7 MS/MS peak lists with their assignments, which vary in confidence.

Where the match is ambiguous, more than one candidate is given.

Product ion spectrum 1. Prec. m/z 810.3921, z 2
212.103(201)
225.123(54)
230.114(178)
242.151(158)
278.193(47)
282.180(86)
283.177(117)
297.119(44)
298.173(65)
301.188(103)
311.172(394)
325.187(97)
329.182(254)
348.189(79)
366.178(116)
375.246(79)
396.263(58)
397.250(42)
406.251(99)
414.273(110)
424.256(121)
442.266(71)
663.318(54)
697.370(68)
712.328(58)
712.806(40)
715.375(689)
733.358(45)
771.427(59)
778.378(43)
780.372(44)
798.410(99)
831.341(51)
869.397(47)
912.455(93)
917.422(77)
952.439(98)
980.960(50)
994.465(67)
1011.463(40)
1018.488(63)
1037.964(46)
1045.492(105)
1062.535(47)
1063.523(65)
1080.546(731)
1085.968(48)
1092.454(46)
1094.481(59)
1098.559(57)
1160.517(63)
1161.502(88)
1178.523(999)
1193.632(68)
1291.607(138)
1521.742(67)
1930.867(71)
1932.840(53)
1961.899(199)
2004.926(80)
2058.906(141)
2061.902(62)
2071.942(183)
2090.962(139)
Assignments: 212.103 b3-H2O; 230.114 b3; 282.180 internal-LPA; 301.188 a4; 311.172 b4-H2O; 329.182 b4; 348.189 y4; 414.273 a5; 424.256 b5-H2O; 442.266 b5; 697.370 y8-H2O; 715.375 y8; 798.410 y9-H3PO4; 912.455 y10-H3PO4; 1080.546 y12-H3PO4; 1160.517 y12-H2O; 1161.502 y12-NH3; 1178.523 y12; 1193.632 y13-H3PO4; 1291.607 y13
Interpretation: GATVLPANT[Phospho]PGNVGSGK
Confidence in the match: 90%
Error: -1.2 ppm

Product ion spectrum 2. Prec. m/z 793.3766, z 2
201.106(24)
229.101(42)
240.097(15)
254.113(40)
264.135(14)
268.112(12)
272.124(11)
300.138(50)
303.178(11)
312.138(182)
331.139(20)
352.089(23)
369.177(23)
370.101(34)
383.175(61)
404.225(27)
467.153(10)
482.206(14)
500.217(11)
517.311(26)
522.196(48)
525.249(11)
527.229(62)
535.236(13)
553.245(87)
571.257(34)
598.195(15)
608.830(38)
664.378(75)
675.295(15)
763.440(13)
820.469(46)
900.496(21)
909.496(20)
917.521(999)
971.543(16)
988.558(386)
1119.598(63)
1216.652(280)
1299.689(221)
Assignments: 201.106 internal-PM-CO; 229.101 internal-PM; 272.124 b3-H3PO4; 300.138 internal-PMA; 303.178 y2; 352.089 b3-H2O; 369.177 b4-H3PO4; 370.101 b3; 404.225 y3; 467.153 b4; 500.217 b5-H3PO4; 517.311 y4; 571.257 b6-H3PO4; 598.195 b5; 608.830 y11++; 664.378 y5; 763.440 y6; 820.469 y7; 900.496 y8-NH3; 917.521 y8; 988.558 y9; 1119.598 y10; 1216.652 y11; 1299.689 y12-H3PO4
Interpretation: STT[Phospho]PMAPGVFLTQR
Confidence in the match: 80%
Competing matches: S[Phospho]TTPMAPGVFLTQR (15%); ST[Phospho]TPMAPGVFLTQR (5%)

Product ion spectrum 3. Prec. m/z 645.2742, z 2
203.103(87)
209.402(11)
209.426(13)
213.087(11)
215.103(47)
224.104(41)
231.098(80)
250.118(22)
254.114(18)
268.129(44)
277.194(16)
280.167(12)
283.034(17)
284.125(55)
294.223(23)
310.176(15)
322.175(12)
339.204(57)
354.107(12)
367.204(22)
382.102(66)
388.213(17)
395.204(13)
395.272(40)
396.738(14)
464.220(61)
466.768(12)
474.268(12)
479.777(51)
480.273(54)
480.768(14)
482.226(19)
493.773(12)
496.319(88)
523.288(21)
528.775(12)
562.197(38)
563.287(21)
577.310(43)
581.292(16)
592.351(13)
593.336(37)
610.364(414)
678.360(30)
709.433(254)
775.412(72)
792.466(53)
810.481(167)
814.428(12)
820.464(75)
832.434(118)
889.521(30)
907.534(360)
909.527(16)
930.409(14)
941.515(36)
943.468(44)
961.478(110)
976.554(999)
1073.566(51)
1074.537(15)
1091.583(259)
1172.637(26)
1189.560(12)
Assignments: 203.103 a2; 213.087 b2-H2O; 231.098 b2; 388.213 y7-H3PO4++; 395.204 y3; 464.220 y4-H3PO4; 562.197 y4; 577.310 y5-H3PO4; 678.360 y6-H3PO4; 775.412 y7-H3PO4; 832.434 y8-H3PO4; 930.409 y8; 961.478 y9-H3PO4
Interpretation: TEEGPTLS[Phospho]YGR
Confidence in the match: 99%
Error: +0.1 ppm

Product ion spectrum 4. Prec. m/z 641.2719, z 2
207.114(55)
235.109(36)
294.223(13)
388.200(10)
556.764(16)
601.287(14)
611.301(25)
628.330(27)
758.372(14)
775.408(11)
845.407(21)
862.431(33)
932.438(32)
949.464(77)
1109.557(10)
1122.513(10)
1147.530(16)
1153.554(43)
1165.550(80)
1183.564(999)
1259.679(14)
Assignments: 207.114 a2; 235.109 b2; 388.200 y8-H3PO4++; 556.764 y11-H3PO4++; 628.330 y7-H3PO4; 775.408 y8-H3PO4; 862.431 y9-H3PO4; 949.464 y10-H3PO4
Interpretation: AYSSFGGGRGS[Phospho]R
Confidence in the match: 85%
Error: -0.5 ppm

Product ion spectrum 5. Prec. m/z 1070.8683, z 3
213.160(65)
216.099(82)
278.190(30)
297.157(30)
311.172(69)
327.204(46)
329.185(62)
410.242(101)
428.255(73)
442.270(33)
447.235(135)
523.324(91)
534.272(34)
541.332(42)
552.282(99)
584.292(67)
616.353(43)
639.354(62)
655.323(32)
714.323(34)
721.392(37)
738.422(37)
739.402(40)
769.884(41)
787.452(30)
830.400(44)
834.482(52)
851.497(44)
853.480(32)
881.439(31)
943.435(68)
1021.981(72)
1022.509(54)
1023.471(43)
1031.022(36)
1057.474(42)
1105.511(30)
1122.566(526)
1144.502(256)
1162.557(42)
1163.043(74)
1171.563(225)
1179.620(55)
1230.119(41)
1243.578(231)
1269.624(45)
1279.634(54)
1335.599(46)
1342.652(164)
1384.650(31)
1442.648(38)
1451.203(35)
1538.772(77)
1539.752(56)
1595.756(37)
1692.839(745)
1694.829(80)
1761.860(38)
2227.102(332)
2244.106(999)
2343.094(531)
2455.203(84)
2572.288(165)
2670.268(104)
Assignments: 213.160 b2; 216.099 internal-NT; 311.172 internal-NTL-H2O; 327.204 b3; 329.185 internal-NTL; 410.242 b4-H2O; 428.255 b4; 442.270 internal-LNTI; 447.235 y4; 523.324 b5-H2O; 541.332 b5; 584.292 y5; 655.323 y6; 738.422 b7-H2O; 739.402 b7-NH3; 769.884 y15++; 851.497 b8-H2O; 881.439 y18-H3PO4++; 943.435 y9; 1057.474 y10; 1122.566 y23-H3PO4++; 1144.502 y11; 1162.557 y23-H2O++; 1163.043 y23-NH3++; 1171.563 y23++; 1243.578 y12; 1269.624 y25-H2O++; 1342.652 y13; 1538.772 y15; 1692.839 y17; 1761.860 y18-H3PO4; 2244.106 y23-H3PO4; 2455.203 y24; 2572.288 y26-H3PO4; 2670.268 y26
Interpretation: LVNTLNTIPSLGQS[Phospho]PGPVVVSNNSSAHGSQR
Confidence in the match: 98%
Error: +0.0 ppm

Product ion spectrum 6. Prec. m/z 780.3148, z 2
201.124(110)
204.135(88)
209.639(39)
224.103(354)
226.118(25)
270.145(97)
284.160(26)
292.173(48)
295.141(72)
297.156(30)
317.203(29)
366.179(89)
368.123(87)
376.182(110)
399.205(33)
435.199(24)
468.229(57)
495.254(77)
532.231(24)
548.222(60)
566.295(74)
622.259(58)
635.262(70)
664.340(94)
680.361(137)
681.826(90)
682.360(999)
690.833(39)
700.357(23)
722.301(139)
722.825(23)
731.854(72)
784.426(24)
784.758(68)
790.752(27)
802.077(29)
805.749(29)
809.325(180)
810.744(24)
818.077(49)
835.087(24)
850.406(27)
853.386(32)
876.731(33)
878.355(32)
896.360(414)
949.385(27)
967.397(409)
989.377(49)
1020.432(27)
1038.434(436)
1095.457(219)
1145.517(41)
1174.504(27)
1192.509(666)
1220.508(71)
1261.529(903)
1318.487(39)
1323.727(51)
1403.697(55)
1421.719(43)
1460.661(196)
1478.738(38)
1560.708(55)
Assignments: 201.124 b2; 204.135 y2; 226.118 internal-PGA; 270.145 b3-H3PO4; 297.156 internal-PGAA; 368.123 b3; 376.182 y4; 495.254 b6-H3PO4; 566.295 b7-H3PO4; 635.262 y7; 722.301 y8; 809.325 y9; 878.355 y10-H2O; 896.360 y10; 949.385 y11-H2O; 967.397 y11; 1020.432 y12-H2O; 1038.434 y12; 1095.457 y13; 1174.504 y14-H2O; 1192.509 y14; 1261.529 y15-H3PO4
Interpretation: SLS[Phospho]PGAASSSSGDGDGK
Confidence in the match: 98%
Error: +0.1 ppm

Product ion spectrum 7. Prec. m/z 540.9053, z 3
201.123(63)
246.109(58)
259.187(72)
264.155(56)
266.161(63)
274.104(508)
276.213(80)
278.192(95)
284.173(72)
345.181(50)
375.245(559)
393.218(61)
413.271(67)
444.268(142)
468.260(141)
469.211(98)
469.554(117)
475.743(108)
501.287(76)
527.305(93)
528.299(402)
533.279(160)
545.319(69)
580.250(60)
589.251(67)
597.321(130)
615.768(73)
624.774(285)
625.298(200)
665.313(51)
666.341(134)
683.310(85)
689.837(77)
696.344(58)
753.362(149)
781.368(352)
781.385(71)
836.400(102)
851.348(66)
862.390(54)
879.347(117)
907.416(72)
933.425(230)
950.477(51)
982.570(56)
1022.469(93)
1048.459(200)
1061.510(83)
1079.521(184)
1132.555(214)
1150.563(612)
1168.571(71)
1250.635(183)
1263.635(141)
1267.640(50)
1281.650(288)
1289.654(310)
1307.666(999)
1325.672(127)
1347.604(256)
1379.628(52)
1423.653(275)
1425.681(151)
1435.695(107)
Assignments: 246.109 a3; 266.161 y2-H2O; 274.104 b3; 284.173 y2; 468.260 y4; 475.743 y9-H3PO4++; 580.250 y10-H2O++; 589.251 y10++; 615.768 y11-H2O++; 624.774 y11++; 689.837 y13-H3PO4++; 862.390 y7; 950.477 y9-H3PO4; 1048.459 y9; 1079.521 y10-H3PO4; 1150.563 y11-H3PO4; 1347.604 y12; 1435.695 y14-H3PO4
Interpretation: SGEVAEGEARS[Phospho]PSHK
Confidence in the match: 95%
Error: -0.0 ppm

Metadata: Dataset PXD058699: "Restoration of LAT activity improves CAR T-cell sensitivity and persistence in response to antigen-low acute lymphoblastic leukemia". Source species: Homo sapiens. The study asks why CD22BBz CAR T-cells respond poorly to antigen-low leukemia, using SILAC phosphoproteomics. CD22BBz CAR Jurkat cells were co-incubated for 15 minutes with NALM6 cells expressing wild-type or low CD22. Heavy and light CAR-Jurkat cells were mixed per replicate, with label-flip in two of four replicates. Protein cleavage by trypsin. The peptides were measured on Q Exactive HF-X. Multiply charged fragments may be listed at their singly charged m/z, since the data were charge-deconvoluted.